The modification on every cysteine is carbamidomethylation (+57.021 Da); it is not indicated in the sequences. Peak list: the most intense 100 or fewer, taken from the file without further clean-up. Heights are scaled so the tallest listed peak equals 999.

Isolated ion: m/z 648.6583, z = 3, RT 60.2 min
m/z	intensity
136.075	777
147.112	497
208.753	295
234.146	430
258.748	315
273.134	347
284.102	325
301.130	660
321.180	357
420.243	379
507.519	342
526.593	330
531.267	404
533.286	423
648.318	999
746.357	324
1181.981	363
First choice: YHWEHTGLTLREVSSK selected as M+1 (confidence 0.65)
Peak assignments:
147.112,y(1) +K
234.146,y(2) +S
321.180,y(3) +S
420.243,y(4) +V
301.130,b(2) +YH
531.267,y(5)-18
273.134,a(2)
136.075,Imm-Y

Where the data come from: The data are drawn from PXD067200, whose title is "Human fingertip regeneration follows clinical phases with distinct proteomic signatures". Derived from Homo sapiens. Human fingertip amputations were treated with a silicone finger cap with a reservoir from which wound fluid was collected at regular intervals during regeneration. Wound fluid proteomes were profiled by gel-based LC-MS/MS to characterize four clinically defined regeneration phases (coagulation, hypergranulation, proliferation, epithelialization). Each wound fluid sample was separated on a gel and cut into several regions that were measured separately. The sample: material: wound fluid; clinical group: fingertip amputation wound; treatment: silicone finger cap. Proteins were subjected to digestion with trypsin. Instrument = Q Exactive HF.